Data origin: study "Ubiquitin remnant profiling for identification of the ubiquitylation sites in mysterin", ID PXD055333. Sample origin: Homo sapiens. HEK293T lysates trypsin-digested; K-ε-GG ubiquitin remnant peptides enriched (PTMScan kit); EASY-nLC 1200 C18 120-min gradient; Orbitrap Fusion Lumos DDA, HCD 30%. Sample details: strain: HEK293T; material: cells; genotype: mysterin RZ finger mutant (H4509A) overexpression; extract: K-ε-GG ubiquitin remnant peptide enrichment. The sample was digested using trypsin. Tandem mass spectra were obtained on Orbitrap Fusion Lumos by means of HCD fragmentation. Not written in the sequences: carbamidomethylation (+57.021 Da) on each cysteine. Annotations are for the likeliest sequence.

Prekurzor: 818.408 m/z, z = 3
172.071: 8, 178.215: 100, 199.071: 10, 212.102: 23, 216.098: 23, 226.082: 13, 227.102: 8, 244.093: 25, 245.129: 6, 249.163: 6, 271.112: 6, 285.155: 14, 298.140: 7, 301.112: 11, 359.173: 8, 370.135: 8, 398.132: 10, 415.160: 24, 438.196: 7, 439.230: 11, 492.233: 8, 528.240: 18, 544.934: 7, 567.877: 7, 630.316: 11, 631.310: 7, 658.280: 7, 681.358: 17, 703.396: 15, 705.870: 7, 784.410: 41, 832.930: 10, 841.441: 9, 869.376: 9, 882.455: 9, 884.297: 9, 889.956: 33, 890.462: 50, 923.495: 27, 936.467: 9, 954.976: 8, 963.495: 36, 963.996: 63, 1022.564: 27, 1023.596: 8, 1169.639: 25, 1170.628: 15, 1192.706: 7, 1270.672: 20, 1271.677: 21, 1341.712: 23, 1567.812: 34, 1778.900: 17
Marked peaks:
y3	439.23
y5	681.36
y6	923.50
y7	1022.56
y8	1169.64
y9	1270.67
y10	1341.71
y12	1567.81
y12^2	784.41
y13^2	841.44
y14	1778.90
y14^2	889.96
y15^2	963.50
b2	244.09
b3	301.11
b4	415.16
b5	528.24
y15-NH3^2	954.98
b2-H2O	226.08
b4-NH3	398.13
b6-NH3	658.28
b8-NH3	869.38
a2	216.10
int GN	172.07
int PN	212.10
int PE	227.10
int FP	245.13
int GNI	285.16
int PEA	298.14
int FPN	359.17
int PNPE	438.20
y14^2 13C	890.46
y15^2 13C	964.00
y9 13C	1271.68
Best hit: NEGNIFPNPEATFVK(gg)EITYR 0.99
Molecular formula: C110H165N29O35
Bond coverage: 14 of 19
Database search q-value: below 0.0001
Order not shown by the fragments: N1-E2, P9-E10, E16-I17, T18-R20